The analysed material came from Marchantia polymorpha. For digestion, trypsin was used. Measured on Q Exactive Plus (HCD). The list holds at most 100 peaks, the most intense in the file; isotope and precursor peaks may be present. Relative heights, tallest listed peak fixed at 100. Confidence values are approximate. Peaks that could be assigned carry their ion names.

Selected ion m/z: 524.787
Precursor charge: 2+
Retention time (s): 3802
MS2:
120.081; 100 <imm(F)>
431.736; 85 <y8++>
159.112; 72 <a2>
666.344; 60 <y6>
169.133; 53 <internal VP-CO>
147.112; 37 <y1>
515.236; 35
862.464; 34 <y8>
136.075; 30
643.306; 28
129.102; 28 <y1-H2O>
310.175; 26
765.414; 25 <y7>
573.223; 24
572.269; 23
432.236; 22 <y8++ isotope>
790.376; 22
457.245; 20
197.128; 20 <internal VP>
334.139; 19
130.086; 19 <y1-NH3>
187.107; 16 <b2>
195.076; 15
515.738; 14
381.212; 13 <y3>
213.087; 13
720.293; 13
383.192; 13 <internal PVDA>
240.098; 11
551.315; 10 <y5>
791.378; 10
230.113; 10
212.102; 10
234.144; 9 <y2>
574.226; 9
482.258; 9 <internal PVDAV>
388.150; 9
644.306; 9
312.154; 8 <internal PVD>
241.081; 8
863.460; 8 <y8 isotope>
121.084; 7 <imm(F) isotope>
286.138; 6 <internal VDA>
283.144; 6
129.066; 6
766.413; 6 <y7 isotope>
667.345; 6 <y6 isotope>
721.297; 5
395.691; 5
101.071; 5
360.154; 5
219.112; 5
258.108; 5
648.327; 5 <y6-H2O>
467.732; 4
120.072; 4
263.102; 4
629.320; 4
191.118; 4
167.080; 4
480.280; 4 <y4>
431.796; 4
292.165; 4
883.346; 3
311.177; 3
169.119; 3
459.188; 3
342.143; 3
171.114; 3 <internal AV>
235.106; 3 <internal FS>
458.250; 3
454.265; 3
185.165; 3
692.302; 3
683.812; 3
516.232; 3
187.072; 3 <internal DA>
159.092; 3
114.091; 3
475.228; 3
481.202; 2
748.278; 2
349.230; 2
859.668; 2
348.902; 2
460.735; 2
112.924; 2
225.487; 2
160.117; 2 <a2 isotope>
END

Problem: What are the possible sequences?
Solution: SVPVDAVFSK
ID confidence: high
Further peaks fit a co-eluting peptide: QEFADFYK/2 at m/z 524.24, with b2 258.108, y2 310.175, y3 457.245, y4 572.269, y5 643.306, y6 790.376